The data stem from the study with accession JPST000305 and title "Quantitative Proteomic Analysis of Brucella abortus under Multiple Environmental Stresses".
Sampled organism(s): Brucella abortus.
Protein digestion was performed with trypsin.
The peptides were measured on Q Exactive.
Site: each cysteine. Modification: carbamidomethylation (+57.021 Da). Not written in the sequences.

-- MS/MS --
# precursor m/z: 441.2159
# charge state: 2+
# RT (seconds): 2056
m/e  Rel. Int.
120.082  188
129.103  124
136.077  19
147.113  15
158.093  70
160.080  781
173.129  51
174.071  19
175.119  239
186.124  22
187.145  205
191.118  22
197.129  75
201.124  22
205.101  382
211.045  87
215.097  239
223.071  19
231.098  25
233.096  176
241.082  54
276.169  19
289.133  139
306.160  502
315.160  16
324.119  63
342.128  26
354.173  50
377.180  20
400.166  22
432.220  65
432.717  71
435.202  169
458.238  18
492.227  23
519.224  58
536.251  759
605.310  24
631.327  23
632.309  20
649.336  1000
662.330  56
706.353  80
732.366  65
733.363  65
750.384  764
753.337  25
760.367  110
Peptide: MTITEMR
Confidence: 0.99
Modifications: none
Molecular formula: C35H64N10O12S2
Precursor error: +2.9 ppm
Bonds covered: 6 of 6
Protein's organism: Brucella abortus
Observed mass: 880.417 Da
Stretches of unproven order: none
Labelled peaks: y1-NH3+ at 158.093; y1+ at 175.119; a2+ at 205.101; internal-TE at 231.098; b2+ at 233.096; y2-NH3+ at 289.133; y2+ at 306.160; y3+ at 435.202; y4-NH3+ at 519.224; y4+ at 536.251; y5-H2O+ at 631.327; y5-NH3+ at 632.309; y5+ at 649.336; y6-H2O+ at 732.366; y6-NH3+ at 733.363; y6+ at 750.384